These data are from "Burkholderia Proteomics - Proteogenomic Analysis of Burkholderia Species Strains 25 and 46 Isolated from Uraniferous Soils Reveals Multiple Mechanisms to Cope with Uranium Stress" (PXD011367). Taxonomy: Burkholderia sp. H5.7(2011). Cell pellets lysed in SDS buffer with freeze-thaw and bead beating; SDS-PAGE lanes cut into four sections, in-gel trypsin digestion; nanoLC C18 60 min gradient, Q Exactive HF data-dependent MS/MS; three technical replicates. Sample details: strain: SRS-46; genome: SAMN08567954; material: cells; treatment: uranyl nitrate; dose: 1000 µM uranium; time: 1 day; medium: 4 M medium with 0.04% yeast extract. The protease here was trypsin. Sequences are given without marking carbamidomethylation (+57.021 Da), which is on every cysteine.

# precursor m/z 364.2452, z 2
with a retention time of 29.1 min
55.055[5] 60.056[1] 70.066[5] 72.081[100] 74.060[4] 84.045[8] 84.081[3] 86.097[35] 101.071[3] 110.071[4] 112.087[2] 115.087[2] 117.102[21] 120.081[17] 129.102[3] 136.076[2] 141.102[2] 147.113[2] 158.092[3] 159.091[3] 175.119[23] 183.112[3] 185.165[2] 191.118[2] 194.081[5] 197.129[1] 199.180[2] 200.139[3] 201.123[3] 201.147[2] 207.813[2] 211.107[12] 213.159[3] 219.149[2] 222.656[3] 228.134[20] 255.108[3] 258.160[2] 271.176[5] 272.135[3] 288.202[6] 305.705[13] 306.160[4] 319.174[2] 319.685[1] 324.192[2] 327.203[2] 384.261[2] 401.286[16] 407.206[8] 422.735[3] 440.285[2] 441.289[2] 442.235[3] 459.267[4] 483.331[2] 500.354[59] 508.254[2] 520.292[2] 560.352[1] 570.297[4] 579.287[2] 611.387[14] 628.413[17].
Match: GAVVLLR
Assignment confidence: 80%
Competing matches: -
Fragment matches:
ion	m/z
immonium V	72.081
y4	500.354
immonium L/I	86.097
y1	175.119
b3	228.134
y3	401.286
y2	288.202
y2-NH3	271.176
int(VL)	213.159
a3	200.139
a2	101.071
y1-NH3	158.092
immonium R-NH3	112.087
y4-NH3	483.331
b4	327.203
int(VL-CO)	185.165
y3-NH3	384.261
b5	440.285